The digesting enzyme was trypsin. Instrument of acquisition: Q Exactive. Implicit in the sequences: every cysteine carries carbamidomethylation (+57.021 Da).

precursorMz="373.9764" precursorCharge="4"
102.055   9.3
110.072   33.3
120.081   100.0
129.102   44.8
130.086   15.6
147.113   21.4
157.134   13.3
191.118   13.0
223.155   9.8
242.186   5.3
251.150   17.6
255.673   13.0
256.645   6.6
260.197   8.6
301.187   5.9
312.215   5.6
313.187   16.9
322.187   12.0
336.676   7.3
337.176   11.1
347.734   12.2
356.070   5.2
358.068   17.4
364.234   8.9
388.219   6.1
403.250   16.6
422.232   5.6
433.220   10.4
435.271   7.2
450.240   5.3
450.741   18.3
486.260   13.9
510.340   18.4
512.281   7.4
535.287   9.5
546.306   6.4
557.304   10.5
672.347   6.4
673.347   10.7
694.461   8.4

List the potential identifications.
* LKGSGNLEAIHIIK: 99%

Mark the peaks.
129.102 y1-H2O+
110.072 imm(H)
147.113 y1+
510.340 y4+
403.250 y7-H2O++
130.086 y1-NH3+
255.673 y4++
347.734 y6++
322.187 internal-AIH
557.304 b6+
102.055 imm(E)
364.234 internal-IHI
260.197 y2+
694.461 y6+
435.271 internal-AIHI
312.215 y5++
242.186 b2+
Likely interfering peptide: FAGGLHFSGPK (3+), giving y3+ 301.187, y4+ 388.219, y5+ 535.287, y6+ 672.347